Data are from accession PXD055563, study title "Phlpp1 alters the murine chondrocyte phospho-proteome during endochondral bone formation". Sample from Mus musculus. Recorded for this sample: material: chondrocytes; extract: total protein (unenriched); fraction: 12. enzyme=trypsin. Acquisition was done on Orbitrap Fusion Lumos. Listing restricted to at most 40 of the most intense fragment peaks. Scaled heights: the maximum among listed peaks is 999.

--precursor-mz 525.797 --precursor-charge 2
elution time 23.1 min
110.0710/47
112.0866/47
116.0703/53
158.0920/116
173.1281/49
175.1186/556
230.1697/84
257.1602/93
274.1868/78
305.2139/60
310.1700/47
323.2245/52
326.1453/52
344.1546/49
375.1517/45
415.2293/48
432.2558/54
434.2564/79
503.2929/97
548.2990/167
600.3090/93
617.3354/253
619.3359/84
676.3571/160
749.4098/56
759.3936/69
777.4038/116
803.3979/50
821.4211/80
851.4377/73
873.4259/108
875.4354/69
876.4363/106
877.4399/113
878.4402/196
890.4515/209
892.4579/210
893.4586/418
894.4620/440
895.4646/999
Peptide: [+304.2071]-ENAGTVR
Estimated probability: 0.99
Monoisotopic mass: 1049.5790 Da; Backbone bonds with an ion: 6 of 6; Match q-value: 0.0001; Source protein: Protein pelota homolog (Pelo, Q80X73); Protein positions: 338-344; Precursor neutral mass: 1049.579 Da; Residues the ladder does not order: none
Assigned peaks:
* 175.1186 = y1
* 274.1868 = y2
* 432.2558 = y4
* 503.2929 = y5
* 617.3354 = y6
* 434.2564 = b1
* 548.2990 = b2
* 619.3359 = b3
* 676.3571 = b4
* 777.4038 = b5
* 158.0920 = y1-NH3
* 257.1602 = y2-NH3
* 415.2293 = y4-NH3
* 600.3090 = y6-NH3
* 759.3936 = b5-H2O
* 749.4098 = a5
* 344.1546 = NAGT internal
* 112.0866 = Imm-R-NH3
* 305.2139 = cleaved tag